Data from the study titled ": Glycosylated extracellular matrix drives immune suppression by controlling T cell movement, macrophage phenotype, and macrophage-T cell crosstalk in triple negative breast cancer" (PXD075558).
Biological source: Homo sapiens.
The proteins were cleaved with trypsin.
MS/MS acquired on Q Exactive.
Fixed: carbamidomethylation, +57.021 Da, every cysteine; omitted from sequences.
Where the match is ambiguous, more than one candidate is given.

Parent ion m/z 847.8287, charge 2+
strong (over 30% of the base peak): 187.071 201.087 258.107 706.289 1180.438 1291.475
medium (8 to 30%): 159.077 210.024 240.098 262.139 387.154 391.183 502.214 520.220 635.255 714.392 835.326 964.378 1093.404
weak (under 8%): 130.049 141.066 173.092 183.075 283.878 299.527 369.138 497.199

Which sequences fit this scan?
GEAEQSEEEADEEDK
Probability: 0.99
Could also be: none in contention

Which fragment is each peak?
1180.438 = y10; 187.071 = b2; 258.107 = b3; 706.289 = y6; 201.087 = int(EA); 1291.475 = y11-NH3; 835.326 = y7; 1093.404 = y9; 635.255 = y5; 520.220 = y4; 262.139 = y2; 964.378 = y8; 240.098 = b3-H2O; 159.077 = a2; 387.154 = b4; 502.214 = y4-H2O; 391.183 = y3; 369.138 = b4-H2O; 173.092 = int(EA-CO); 497.199 = b5-H2O; 183.075 = int(EA-H2O)

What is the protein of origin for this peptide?
Microtubule-associated protein 1B (MAP1B, P46821), residues 1011 to 1025.